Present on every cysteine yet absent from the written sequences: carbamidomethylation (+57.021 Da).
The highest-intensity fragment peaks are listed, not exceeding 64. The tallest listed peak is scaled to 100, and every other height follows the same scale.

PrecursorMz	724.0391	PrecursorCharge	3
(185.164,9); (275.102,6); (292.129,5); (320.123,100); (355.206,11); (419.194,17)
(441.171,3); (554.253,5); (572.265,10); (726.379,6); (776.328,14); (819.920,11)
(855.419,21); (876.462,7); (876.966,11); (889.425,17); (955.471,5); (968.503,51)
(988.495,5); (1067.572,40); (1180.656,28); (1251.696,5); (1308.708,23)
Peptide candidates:
#1 DGFVLSDGAGALVLEELEHAK, 0.99
Elemental formula: C96H152N24O33; Calculated mass: 2169.0954 Da; Bond coverage: 11 of 20; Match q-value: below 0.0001; Source protein: 3-oxoacyl-[acyl-carrier-protein] synthase 2 (fabF, Q88LL4); Measured neutral mass: 2169.095 Da; Stretches of unproven order: D1-F3, S6-A9, E16-E18, H19-K21
Ions assigned: 292.129: a3 | 320.123: b3 | 355.206: y3 | 419.194: b4 | 726.379: y6 | 819.920: y16++ | 855.419: y7 | 876.462: y17++ | 876.966: y17++ isotope | 968.503: y8 | 1067.572: y9 | 1180.656: y10 | 1251.696: y11 | 1308.708: y12

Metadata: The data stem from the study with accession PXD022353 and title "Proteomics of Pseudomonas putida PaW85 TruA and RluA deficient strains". Organism of origin: Pseudomonas putida KT2440. Experimental condition: strain: PaW85 (KT2440 isogenic); material: whole cells; genotype: wild type; medium: M9 glucose + casamino acids; time: mid-log phase. Protein cleavage by trypsin. The spectra were recorded on LTQ Orbitrap XL.